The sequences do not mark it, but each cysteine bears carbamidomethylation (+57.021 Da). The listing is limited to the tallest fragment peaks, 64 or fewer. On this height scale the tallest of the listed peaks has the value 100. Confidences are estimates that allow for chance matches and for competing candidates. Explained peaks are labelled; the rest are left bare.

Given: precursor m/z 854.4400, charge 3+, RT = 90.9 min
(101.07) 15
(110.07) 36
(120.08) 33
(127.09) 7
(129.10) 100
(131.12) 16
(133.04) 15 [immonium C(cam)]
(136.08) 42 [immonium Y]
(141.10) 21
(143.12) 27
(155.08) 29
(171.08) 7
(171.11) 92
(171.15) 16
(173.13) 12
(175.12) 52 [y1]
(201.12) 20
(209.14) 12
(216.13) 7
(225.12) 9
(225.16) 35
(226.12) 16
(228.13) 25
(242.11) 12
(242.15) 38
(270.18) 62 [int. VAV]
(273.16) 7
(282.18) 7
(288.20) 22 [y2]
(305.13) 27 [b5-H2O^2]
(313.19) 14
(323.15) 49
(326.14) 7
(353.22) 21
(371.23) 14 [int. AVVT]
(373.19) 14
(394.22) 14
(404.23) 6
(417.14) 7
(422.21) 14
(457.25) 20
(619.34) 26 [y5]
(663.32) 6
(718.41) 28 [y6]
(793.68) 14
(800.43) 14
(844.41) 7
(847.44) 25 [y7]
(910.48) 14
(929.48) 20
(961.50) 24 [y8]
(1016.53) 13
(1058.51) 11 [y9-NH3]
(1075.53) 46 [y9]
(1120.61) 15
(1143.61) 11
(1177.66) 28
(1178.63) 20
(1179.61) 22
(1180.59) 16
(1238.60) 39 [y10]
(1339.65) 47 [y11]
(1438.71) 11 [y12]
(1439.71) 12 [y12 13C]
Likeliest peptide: [Acetyl]-NCPRGARVAVVTYNNEVTTEIR
Est. probability: 0.90
Not ruled out: none close
Mass error: +6.5 ppm | Matched intensity: 34% | Protein: Collagen alpha-3(VI) chain (COL6A3, P12111) | Protein's organism: Homo sapiens

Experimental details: The sample under study is from Homo sapiens. Fragmentation = HCD.